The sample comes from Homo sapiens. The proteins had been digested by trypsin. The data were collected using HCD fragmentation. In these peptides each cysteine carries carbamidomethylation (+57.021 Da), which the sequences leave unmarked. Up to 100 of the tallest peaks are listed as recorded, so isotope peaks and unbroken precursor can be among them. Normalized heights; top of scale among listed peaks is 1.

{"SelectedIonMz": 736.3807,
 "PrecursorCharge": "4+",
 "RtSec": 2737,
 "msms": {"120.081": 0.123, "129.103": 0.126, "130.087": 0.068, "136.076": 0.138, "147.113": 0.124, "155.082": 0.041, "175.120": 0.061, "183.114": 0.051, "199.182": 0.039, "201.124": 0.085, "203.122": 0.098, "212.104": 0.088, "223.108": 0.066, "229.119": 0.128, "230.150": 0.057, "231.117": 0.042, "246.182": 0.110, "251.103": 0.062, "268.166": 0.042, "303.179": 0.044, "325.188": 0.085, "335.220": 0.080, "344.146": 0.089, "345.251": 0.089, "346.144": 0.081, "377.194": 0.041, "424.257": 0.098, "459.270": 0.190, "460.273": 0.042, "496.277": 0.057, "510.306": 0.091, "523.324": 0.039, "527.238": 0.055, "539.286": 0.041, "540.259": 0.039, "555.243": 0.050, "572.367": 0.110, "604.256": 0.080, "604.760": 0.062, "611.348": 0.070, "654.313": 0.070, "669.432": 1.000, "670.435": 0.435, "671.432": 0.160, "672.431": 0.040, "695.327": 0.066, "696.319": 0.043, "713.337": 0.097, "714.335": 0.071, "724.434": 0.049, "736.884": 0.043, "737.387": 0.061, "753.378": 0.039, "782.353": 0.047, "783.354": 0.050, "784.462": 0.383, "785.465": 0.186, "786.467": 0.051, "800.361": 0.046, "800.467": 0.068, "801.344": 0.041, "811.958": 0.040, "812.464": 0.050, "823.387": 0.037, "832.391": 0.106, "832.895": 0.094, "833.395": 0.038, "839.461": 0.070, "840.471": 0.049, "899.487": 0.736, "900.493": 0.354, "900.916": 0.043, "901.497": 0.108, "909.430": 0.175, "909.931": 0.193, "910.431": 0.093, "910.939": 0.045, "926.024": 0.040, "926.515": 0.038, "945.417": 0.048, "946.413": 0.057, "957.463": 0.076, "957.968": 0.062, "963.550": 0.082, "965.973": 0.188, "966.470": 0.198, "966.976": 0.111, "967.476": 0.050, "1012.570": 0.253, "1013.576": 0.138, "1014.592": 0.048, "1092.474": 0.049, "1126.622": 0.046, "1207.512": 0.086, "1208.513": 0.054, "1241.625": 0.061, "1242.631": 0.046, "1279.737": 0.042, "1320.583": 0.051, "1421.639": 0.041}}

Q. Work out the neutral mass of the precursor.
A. 2941.494 Da, obtained as 4 × (m/z − 1.00728).

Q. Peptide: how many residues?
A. 26 residues long.

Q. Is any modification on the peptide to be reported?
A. Yes, it has deamidation on Q9.

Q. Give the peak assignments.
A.
- y6, 669.432
- y8, 899.487
- y6 M+1, 670.435
- y7, 784.462
- y8 M+1, 900.493
- y9, 1012.570
- b17^2 M+1, 966.470
- b16^2 M+1, 909.931
- b17^2, 965.973
- y7 M+1, 785.465
- b16^2, 909.430
- y6 M+2, 671.432
- Imm-Y, 136.076
- y9 M+1, 1013.576
- int DL, 229.119
- y1-H2O, 129.103
- y1, 147.113
- Imm-F, 120.081
- b17^2 M+2, 966.976
- y2, 246.182
- y8 M+2, 901.497
- b14^2, 832.391
- int PNLV, 424.257
- b6, 713.337
- b14^2 M+1, 832.895
- b16^2 M+2, 910.431
- int LDD, 344.146
- y3, 345.251
- int NP, 212.104
- b10, 1207.512
- int PNL, 325.188
- int DL-CO, 201.124
- b10^2, 604.256
- y6^2, 335.220
- b17-NH3^2, 957.463
- b6 M+1, 714.335
- y1-NH3, 130.087
- int SY-CO, 223.108
- b6-H2O, 695.327
- b10^2 M+1, 604.760
- b17-NH3^2 M+1, 957.968
- int SY, 251.103
- int TK, 230.150
- b8-NH3, 946.413
- int PGLLD, 496.277
- b4, 527.238
- b10 M+1, 1208.513
- b11, 1320.583
- y7 M+2, 786.467
- y15^2 M+1, 812.464
- b17^2 M+3, 967.476
- b9, 1092.474
- b8-H2O, 945.417
- b7-H2O, 782.353
- b16^2 M+3, 910.939
- b6-NH3, 696.319
- b16-NH3^2, 900.916
- y12, 1279.737
- int PGL, 268.166
- b12, 1421.639
- int PG, 155.082
- y15^2, 811.958
- y17^2, 926.024
- y6 M+3, 672.431
- int PNLVV, 523.324
- b14^2 M+2, 833.395
- b14-H2O^2, 823.387

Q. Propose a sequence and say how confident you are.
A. FNQHSVSYQ[+0.9840]DLTKNPGLLDDPNLVVK (prob. 99%)

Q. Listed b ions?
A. b4, b6, b9, b10, b11, b12, b14, b16 and b17.